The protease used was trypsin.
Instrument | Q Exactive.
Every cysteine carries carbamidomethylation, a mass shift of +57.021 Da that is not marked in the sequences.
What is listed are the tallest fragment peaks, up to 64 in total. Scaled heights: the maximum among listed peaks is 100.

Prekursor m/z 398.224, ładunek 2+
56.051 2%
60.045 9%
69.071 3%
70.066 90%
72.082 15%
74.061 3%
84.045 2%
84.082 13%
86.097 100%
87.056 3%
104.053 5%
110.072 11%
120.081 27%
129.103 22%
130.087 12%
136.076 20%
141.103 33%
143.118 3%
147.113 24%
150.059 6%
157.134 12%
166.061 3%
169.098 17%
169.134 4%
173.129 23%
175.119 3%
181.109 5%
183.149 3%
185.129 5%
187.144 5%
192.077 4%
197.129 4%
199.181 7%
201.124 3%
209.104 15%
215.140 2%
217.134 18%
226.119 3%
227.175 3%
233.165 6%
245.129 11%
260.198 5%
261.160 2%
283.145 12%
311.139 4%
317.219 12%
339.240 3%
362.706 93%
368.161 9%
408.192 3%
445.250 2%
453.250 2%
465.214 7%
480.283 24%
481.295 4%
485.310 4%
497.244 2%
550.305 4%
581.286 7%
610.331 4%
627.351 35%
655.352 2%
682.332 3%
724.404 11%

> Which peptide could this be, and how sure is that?
APFYGLK
P(correct): 0.99

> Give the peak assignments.
86.10: L/I immonium
362.71: y6²⁺
70.07: P immonium
627.35: y5
141.10: a2
120.08: F immonium
147.11: y1
480.28: y4
129.10: y1-H2O
136.08: Y immonium
217.13: internal PF-CO
169.10: b2
84.08: K-NH3 immonium
317.22: y3
283.15: internal FY-CO
130.09: y1-NH3
245.13: internal PF
724.40: y6
368.16: internal FYG
465.21: internal PFYG
260.20: y2
311.14: internal FY
610.33: y5-NH3
481.30: y4 13C
408.19: internal PFY

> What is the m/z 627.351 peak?
The annotation at m/z 627.351 is y5, which stands for the last 5 residues (FYGLK), charge 1+.